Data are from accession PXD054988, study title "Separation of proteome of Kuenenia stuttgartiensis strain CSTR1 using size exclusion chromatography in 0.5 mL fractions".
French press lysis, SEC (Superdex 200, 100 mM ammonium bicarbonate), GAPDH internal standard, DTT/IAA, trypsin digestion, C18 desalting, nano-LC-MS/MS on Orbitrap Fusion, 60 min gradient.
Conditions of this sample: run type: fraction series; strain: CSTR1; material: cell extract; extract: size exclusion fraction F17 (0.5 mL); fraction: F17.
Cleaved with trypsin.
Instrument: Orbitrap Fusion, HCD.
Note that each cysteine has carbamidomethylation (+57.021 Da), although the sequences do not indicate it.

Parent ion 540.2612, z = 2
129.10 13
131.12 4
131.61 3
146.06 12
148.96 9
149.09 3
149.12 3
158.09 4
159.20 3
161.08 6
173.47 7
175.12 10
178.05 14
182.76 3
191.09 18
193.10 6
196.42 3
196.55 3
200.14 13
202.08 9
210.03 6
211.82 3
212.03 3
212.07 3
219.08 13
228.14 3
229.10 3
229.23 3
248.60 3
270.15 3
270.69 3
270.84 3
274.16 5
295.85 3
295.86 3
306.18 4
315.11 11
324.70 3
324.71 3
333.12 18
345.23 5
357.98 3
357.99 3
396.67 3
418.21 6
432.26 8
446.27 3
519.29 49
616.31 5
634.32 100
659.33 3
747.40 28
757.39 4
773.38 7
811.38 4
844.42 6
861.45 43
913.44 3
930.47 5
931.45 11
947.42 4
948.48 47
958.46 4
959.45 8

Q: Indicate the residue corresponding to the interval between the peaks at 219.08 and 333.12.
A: Peak-to-peak difference 114.04; matches asparagine (N), residue mass 114.04.

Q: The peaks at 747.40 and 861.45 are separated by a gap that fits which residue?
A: The step is 114.05; asparagine (N) has residue mass 114.04 and matches it.

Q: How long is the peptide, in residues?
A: 10 amino acid residues.

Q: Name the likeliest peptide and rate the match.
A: MSNIDSSGIR
Confidence: 99%

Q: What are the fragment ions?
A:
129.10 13 ?
131.12 4 ?
131.61 3 ?
146.06 12 ?
148.96 9 ?
149.09 3 ?
149.12 3 ?
158.09 4 y1-NH3
159.20 3 ?
161.08 6 ?
173.47 7 ?
175.12 10 y1
178.05 14 ?
182.76 3 ?
191.09 18 a2
193.10 6 ?
196.42 3 ?
196.55 3 ?
200.14 13 internal-NI-CO
202.08 9 internal-SN
210.03 6 ?
211.82 3 ?
212.03 3 ?
212.07 3 ?
219.08 13 b2
228.14 3 internal-NI
229.10 3 ?
229.23 3 ?
248.60 3 ?
270.15 3 ?
270.69 3 ?
270.84 3 ?
274.16 5 ?
295.85 3 ?
295.86 3 ?
306.18 4 ?
315.11 11 b3-H2O
324.70 3 ?
324.71 3 ?
333.12 18 b3
345.23 5 y3
357.98 3 ?
357.99 3 ?
396.67 3 ?
418.21 6 ?
432.26 8 y4
446.27 3 ?
519.29 49 y5
616.31 5 y6-H2O
634.32 100 y6
659.33 3 ?
747.40 28 y7
757.39 4 ?
773.38 7 ?
811.38 4 ?
844.42 6 y8-NH3
861.45 43 y8
913.44 3 ?
930.47 5 y9-H2O
931.45 11 y9-NH3
947.42 4 ?
948.48 47 y9
958.46 4 ?
959.45 8 ?

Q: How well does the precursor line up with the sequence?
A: The theoretical value, m/z 540.2611, yields a relative error of +0.1 ppm.

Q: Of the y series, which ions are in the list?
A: y1, y3, y4, y5, y6, y7, y8 and y9.

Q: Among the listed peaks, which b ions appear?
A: b2 and b3.

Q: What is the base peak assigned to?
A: m/z 634.32 = y6; the last 6 residues (DSSGIR), charge 1+.